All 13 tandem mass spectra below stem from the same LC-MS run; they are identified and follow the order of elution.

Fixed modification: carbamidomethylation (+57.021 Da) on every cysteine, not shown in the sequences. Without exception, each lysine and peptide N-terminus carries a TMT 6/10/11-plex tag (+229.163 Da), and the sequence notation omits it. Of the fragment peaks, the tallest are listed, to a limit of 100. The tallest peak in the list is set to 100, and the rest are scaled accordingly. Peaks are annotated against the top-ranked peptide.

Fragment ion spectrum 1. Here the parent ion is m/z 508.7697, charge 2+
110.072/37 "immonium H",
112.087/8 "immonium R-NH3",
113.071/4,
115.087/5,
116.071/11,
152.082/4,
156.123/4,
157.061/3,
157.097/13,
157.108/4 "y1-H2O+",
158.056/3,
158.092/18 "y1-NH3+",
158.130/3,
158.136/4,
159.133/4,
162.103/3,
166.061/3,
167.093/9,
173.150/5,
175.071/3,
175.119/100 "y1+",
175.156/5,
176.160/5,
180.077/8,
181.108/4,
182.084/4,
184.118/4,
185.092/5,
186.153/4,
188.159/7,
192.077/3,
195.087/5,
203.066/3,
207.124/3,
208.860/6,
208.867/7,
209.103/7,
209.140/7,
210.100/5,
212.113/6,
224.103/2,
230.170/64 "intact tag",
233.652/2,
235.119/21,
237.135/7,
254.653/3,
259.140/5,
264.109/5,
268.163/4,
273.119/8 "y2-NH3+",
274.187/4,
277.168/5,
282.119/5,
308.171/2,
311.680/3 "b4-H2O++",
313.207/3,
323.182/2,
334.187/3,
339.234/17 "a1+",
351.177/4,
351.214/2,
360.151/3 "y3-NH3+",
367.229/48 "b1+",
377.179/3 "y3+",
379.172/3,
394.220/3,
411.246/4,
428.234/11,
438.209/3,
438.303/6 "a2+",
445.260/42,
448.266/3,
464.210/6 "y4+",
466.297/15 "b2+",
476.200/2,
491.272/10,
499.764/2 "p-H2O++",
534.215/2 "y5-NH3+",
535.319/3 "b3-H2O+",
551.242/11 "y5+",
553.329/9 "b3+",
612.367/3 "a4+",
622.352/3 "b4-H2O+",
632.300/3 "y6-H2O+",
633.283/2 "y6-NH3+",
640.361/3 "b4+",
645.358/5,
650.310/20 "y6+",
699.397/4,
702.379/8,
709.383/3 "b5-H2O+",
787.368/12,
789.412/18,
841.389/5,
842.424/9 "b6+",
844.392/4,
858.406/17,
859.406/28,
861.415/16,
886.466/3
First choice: HVSSSDR
Conf.: firm
Mods: only the fixed ones; Precursor mass error: -0.1 ppm; Bonds covered: 5 of 6; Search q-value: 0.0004; Precursor neutral mass: 1015.525 Da

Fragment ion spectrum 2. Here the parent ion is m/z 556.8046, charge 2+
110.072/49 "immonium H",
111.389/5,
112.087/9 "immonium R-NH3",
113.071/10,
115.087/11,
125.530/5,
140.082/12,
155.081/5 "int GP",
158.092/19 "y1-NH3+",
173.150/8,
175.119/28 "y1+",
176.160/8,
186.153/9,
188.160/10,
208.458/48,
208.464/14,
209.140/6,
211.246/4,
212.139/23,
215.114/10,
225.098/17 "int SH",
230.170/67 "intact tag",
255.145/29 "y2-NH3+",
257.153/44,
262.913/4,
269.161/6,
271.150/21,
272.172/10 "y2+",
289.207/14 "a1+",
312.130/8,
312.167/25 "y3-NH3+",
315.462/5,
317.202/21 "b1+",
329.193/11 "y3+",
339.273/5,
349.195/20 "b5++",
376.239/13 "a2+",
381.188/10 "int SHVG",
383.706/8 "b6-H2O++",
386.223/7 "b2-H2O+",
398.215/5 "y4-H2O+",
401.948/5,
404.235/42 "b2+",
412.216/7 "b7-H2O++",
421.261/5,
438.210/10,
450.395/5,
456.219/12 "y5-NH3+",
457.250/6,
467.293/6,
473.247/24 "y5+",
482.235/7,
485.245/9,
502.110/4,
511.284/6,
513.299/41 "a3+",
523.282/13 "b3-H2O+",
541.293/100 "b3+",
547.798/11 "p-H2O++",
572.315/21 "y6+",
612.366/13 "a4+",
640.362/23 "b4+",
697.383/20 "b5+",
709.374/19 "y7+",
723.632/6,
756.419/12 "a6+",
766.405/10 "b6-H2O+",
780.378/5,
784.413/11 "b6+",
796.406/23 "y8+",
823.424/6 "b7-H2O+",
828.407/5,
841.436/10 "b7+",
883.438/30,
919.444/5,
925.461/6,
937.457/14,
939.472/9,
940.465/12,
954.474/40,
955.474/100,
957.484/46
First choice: SSHVGSGPR
Conf.: firm
Mods: only the fixed ones; Precursor mass error: +0.8 ppm; Bonds covered: 8 of 8; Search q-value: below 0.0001; Precursor neutral mass: 1111.595 Da

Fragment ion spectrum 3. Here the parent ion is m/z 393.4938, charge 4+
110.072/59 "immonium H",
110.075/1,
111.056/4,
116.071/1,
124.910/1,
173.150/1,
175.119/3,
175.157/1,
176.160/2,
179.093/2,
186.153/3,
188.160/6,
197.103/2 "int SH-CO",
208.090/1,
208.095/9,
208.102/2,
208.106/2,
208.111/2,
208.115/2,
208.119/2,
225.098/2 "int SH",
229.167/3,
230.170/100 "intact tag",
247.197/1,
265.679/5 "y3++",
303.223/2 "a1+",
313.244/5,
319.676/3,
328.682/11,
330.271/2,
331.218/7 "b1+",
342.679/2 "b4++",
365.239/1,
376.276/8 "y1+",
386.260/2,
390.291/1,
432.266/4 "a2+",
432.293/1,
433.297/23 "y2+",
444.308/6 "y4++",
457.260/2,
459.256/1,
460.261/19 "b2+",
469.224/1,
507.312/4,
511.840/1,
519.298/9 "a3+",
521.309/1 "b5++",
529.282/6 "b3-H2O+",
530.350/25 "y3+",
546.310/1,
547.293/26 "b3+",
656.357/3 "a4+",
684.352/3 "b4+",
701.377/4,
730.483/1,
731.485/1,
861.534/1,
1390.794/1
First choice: TESHKPGK
Conf.: firm
Mods: only the fixed ones; Precursor mass error: +0.9 ppm; Bonds covered: 7 of 7; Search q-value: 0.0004; Precursor neutral mass: 1569.946 Da

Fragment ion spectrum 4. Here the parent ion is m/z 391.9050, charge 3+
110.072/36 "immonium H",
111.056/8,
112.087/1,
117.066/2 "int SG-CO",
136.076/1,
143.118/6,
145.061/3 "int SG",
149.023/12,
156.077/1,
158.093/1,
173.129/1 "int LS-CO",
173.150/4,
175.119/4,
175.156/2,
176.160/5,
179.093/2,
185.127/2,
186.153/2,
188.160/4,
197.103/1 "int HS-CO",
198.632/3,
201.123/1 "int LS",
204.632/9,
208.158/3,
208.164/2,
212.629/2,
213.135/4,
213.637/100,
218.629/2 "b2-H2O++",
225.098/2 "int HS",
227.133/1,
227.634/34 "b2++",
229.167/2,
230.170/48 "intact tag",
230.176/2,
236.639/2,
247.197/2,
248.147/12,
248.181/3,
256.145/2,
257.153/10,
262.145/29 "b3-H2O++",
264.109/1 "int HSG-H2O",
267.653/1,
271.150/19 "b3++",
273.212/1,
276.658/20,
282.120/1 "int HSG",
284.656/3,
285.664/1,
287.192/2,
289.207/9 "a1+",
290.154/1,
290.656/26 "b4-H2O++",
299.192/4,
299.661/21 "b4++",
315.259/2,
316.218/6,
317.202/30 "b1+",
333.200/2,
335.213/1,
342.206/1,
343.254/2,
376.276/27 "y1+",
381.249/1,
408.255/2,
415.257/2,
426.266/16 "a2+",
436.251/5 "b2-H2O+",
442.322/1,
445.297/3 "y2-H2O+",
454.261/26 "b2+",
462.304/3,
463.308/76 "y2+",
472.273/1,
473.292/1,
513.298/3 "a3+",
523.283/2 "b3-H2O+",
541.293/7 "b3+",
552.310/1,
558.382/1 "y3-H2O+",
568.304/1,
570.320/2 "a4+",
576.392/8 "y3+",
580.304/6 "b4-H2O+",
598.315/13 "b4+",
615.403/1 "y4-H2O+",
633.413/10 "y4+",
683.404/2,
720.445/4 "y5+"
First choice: SHSGLSK
Conf.: firm
Mods: only the fixed ones; Precursor mass error: +1.1 ppm; Bonds covered: 6 of 6; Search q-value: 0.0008; Precursor neutral mass: 1172.693 Da

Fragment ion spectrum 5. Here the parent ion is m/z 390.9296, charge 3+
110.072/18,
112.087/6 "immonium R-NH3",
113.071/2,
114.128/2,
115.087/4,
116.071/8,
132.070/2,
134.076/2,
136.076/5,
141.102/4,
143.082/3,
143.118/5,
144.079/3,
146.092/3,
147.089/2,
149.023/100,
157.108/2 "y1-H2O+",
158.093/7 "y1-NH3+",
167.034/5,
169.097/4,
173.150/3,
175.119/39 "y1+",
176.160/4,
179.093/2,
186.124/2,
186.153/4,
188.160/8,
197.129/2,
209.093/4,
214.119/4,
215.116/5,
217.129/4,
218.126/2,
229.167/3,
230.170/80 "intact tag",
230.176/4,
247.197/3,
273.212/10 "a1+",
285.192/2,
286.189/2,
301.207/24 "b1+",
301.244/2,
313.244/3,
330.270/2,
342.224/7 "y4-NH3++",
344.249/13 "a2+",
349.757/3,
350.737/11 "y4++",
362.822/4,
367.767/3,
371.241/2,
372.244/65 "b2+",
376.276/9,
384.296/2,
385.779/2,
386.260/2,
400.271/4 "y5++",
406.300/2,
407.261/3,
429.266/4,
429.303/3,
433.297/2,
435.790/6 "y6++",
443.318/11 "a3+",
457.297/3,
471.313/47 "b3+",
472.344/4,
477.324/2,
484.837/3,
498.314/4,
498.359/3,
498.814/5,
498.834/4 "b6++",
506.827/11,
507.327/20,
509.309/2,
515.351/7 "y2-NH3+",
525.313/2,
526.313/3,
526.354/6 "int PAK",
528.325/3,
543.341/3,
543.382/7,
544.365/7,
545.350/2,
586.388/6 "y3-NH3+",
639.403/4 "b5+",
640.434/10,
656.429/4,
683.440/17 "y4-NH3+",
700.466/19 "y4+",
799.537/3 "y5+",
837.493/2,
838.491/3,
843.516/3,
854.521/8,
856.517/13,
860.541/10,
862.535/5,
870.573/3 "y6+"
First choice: AAVPAKR
Conf.: firm
Mods: only the fixed ones; Precursor mass error: +1.7 ppm; Bonds covered: 5 of 6; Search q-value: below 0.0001; Precursor neutral mass: 1169.767 Da

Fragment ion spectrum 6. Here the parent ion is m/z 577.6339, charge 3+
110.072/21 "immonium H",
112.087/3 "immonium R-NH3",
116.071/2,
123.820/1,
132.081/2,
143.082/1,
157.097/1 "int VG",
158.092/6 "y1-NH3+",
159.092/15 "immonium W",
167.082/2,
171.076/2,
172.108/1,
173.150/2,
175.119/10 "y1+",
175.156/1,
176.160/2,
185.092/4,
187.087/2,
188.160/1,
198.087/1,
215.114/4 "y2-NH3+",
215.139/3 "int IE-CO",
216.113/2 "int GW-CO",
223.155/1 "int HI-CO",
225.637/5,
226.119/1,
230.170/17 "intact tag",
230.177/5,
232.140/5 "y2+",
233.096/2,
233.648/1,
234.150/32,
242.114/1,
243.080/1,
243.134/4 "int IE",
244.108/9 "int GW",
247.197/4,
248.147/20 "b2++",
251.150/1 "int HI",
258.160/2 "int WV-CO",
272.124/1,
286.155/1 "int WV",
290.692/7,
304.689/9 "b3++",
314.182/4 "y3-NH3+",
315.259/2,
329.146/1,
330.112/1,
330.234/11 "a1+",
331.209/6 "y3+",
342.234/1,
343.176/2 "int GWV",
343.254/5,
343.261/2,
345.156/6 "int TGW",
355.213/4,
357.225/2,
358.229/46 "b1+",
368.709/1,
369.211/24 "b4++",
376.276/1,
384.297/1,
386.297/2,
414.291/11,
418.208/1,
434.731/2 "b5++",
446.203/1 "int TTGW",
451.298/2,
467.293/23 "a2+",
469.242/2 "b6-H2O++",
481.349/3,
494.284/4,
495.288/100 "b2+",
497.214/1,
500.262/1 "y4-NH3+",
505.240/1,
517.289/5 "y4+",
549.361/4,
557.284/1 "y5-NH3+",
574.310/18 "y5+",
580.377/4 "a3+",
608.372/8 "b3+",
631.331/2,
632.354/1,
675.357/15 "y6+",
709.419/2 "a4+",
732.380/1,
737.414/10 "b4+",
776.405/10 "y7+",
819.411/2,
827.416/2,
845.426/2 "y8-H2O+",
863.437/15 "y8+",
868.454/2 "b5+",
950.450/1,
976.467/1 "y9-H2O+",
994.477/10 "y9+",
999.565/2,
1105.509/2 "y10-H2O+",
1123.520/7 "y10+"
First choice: QHIEMSTTGWVGR
Conf.: firm
Mods: only the fixed ones; Precursor mass error: +1.5 ppm; Bonds covered: 12 of 12; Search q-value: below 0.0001; Precursor neutral mass: 1729.880 Da

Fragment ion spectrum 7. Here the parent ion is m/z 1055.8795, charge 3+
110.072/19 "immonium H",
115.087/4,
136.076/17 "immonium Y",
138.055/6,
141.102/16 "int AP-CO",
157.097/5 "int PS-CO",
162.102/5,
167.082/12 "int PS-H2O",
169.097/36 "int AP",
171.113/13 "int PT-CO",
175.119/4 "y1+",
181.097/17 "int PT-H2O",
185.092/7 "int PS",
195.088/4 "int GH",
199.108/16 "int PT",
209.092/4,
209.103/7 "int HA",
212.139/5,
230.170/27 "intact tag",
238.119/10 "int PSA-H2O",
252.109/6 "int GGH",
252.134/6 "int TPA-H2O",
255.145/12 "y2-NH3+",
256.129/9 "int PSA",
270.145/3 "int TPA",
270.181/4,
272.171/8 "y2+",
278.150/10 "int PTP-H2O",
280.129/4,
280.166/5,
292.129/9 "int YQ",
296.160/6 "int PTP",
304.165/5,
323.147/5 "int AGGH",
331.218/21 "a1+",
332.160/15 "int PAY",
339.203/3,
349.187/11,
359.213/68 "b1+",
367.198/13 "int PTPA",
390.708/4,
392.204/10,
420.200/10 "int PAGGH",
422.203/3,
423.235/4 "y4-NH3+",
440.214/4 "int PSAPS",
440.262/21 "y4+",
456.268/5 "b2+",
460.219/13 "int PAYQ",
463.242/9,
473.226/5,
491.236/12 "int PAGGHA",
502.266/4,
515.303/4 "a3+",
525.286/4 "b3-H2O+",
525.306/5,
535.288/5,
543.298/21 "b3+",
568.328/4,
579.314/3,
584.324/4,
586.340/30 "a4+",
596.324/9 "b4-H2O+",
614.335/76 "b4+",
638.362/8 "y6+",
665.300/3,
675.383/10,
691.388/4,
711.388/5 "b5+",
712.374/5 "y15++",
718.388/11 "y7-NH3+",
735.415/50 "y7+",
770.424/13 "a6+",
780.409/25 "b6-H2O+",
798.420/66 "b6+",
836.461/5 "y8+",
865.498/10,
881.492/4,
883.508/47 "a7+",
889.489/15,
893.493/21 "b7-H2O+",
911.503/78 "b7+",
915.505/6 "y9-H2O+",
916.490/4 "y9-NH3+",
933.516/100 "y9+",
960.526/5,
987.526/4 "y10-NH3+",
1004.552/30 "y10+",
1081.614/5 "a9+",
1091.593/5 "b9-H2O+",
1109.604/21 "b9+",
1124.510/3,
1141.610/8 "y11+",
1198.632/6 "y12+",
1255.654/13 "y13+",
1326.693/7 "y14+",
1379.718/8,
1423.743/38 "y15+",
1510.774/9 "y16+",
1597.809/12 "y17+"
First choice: EPSAPSIPTPAYQSSPAGGHAPTPPTPAPR
Conf.: firm
Mods: only the fixed ones; Precursor mass error: +2.3 ppm; Bonds covered: 23 of 29; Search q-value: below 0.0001; Precursor neutral mass: 3164.617 Da

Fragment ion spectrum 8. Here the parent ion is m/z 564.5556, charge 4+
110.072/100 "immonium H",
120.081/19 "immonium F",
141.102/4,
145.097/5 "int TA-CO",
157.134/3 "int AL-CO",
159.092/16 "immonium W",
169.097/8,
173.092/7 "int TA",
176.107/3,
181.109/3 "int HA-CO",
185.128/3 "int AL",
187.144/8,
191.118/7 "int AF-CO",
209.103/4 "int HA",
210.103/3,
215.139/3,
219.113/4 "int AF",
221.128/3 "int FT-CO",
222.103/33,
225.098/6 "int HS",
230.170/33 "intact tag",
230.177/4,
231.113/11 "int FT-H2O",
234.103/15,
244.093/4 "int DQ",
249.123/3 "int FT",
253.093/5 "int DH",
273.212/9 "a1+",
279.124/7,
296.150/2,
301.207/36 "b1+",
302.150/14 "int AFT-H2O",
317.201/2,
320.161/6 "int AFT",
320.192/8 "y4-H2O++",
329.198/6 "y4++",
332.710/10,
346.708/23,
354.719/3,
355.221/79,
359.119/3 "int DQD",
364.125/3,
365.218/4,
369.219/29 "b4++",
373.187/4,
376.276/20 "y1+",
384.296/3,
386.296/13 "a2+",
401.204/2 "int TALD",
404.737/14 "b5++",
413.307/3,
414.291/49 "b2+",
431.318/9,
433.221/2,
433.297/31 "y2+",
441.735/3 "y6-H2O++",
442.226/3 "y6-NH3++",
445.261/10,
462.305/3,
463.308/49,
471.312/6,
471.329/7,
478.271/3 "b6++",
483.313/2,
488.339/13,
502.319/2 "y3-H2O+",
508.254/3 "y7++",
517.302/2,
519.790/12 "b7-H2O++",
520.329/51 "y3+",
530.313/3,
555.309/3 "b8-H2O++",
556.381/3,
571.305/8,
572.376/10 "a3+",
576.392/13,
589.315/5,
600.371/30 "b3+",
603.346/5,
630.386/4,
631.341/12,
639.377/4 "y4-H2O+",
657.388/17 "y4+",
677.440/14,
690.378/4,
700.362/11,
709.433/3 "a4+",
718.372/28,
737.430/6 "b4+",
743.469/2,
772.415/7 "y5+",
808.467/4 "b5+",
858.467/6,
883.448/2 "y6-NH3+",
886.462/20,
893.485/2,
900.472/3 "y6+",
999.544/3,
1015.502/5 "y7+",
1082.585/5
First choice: AIWHAFTALDQDHSGK
Conf.: firm
Mods: only the fixed ones; Precursor mass error: +1.4 ppm; Bonds covered: 13 of 15; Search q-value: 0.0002; Precursor neutral mass: 2254.193 Da

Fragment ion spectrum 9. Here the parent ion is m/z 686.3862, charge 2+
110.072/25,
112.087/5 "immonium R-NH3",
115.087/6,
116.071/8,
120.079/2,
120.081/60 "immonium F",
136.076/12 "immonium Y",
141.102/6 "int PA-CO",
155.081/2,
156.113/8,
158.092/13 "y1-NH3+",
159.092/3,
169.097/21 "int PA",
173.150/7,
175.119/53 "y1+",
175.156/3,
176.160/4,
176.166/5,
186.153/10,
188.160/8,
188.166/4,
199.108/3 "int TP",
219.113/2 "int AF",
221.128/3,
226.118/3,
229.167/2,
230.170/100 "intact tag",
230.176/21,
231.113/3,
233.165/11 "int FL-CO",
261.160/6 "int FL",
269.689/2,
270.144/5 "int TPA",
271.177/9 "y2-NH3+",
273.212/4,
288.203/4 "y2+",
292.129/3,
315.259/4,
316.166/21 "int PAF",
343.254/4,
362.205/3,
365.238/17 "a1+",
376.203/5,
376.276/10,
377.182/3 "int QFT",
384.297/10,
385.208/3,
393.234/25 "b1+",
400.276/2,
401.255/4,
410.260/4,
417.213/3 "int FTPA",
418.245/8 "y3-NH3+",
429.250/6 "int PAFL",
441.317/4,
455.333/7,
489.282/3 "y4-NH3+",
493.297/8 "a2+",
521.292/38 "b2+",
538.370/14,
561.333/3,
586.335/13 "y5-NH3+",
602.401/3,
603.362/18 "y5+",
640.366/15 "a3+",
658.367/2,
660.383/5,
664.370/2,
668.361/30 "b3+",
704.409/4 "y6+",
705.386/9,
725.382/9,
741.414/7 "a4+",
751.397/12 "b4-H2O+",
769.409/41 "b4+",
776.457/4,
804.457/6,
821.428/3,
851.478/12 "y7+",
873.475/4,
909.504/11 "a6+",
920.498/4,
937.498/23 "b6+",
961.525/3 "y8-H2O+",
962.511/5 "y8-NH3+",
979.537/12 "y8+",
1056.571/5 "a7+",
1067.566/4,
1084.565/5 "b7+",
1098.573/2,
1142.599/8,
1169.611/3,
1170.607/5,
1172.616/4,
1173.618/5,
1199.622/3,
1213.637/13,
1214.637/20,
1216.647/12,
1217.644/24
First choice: YQFTPAFLR
Conf.: firm
Mods: only the fixed ones; Precursor mass error: +2.1 ppm; Bonds covered: 7 of 8; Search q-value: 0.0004; Precursor neutral mass: 1370.758 Da

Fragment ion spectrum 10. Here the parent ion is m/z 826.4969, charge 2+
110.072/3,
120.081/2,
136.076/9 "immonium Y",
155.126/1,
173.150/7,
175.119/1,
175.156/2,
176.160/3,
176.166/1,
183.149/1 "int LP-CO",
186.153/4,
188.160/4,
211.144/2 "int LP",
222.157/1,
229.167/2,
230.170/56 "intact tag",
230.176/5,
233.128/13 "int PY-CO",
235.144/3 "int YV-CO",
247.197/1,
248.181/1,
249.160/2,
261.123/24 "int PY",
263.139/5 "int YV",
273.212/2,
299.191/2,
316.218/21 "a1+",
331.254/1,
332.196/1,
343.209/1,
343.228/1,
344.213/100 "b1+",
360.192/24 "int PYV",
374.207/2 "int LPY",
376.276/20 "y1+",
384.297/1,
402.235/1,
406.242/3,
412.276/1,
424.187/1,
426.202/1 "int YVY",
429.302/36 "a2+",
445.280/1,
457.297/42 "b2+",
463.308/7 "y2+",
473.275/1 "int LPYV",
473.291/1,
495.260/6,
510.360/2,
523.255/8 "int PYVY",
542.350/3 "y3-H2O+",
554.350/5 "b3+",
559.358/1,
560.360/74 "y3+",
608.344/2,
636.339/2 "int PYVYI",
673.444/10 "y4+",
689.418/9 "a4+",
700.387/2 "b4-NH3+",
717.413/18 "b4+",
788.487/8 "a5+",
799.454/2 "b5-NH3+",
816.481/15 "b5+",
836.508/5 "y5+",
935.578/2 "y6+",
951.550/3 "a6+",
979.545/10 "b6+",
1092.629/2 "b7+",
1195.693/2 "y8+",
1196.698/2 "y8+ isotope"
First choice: NLPYVYIPSK
Conf.: firm
Mods: only the fixed ones; Precursor mass error: +2.5 ppm; Bonds covered: 9 of 9; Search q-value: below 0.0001; Precursor neutral mass: 1650.979 Da

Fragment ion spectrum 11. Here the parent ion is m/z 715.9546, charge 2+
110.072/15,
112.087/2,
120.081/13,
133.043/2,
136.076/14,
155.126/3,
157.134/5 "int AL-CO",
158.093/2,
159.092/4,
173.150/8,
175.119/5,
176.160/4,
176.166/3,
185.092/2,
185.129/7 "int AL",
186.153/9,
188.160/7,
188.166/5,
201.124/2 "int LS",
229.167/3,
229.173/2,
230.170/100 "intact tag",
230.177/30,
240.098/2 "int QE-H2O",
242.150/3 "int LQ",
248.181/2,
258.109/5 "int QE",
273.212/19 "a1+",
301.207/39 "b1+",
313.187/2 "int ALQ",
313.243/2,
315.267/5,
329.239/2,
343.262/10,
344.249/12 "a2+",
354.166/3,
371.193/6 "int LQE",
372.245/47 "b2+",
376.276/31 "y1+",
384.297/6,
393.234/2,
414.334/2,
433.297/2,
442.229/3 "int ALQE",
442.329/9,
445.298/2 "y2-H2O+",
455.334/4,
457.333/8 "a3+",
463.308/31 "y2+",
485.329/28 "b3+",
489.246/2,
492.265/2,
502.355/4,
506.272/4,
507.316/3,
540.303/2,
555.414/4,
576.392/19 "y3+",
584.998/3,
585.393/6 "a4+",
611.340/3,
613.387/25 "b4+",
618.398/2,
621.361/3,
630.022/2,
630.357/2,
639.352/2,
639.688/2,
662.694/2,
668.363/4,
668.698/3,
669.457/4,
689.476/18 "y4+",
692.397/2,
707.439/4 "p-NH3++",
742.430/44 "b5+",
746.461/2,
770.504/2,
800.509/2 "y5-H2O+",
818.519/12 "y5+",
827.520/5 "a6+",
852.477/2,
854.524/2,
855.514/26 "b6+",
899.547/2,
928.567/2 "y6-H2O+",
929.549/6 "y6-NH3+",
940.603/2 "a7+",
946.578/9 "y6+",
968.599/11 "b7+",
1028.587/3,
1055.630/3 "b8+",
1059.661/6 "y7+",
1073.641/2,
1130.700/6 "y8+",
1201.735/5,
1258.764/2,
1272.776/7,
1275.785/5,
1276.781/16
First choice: AALQELLSK
Conf.: firm
Mods: only the fixed ones; Precursor mass error: +2.5 ppm; Bonds covered: 8 of 8; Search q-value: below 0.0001; Precursor neutral mass: 1429.895 Da

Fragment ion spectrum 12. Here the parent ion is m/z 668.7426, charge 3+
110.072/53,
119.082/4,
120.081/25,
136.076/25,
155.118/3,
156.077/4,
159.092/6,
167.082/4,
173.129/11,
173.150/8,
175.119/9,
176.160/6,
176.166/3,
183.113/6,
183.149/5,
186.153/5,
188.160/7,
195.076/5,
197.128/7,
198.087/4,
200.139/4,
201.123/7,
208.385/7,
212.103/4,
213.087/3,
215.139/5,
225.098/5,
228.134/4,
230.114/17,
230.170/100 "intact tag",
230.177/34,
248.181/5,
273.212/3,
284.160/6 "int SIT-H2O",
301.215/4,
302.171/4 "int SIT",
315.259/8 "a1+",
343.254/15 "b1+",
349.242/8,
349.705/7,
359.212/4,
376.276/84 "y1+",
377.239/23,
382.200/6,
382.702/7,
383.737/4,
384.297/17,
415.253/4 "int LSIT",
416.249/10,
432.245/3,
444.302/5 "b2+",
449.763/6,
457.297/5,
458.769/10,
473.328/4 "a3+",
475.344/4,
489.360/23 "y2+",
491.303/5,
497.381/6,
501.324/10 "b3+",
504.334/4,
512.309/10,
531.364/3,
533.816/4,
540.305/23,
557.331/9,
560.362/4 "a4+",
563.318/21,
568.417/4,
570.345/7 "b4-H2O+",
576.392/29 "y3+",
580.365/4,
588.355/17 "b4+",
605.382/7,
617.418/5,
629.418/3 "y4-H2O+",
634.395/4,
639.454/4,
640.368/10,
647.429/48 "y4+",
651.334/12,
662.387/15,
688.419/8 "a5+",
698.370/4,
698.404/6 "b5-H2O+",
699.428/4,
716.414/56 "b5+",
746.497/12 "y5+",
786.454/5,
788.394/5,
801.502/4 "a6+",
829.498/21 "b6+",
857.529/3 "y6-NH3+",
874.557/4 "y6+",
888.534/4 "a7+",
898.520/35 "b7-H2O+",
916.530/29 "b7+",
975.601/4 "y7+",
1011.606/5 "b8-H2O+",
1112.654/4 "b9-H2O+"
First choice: LTGSQLSITQVASIK
Conf.: firm
Mods: only the fixed ones; Precursor mass error: +1.4 ppm; Bonds covered: 14 of 14; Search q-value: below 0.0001; Precursor neutral mass: 2003.206 Da

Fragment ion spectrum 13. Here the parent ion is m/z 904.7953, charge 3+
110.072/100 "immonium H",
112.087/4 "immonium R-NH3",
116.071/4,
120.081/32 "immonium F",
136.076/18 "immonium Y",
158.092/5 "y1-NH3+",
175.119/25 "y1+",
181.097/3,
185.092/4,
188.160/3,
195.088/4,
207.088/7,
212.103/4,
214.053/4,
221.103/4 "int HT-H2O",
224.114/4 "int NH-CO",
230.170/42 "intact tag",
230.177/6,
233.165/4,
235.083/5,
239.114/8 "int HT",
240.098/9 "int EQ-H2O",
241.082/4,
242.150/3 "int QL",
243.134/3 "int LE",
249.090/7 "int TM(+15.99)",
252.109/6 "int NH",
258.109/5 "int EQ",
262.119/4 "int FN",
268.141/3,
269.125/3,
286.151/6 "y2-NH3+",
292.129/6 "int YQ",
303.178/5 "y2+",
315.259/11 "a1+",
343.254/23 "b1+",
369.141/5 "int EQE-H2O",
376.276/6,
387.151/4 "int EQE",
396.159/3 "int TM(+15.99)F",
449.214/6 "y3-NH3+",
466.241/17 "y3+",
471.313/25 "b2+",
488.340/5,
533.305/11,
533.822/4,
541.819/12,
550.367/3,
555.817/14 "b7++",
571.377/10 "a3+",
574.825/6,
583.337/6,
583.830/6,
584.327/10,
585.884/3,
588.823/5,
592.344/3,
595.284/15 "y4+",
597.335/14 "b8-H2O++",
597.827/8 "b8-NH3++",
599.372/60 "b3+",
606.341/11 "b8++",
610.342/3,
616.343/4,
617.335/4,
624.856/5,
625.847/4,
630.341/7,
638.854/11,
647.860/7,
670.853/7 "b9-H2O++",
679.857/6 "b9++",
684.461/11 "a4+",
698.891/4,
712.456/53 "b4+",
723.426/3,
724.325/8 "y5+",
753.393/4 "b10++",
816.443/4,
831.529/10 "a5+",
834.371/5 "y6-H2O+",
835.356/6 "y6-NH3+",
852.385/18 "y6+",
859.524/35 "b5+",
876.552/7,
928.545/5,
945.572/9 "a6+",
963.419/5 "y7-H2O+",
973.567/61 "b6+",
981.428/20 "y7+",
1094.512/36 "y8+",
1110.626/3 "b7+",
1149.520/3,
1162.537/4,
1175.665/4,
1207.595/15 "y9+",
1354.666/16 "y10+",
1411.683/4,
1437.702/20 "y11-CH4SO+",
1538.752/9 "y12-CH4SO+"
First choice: LQQLFNHTM(+15.99)FILEQEEYQR
Conf.: firm
Mods: oxidation on M9; Precursor mass error: +2.2 ppm; Bonds covered: 18 of 18; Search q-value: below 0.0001; Precursor neutral mass: 2711.364 Da

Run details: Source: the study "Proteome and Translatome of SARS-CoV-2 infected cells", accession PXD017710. The sample was taken from Homo sapiens. The sample: run type: fraction series; material: cells; fraction: 7. Digestion: trypsin. The spectra come from Q Exactive HF, and fragmentation was by HCD.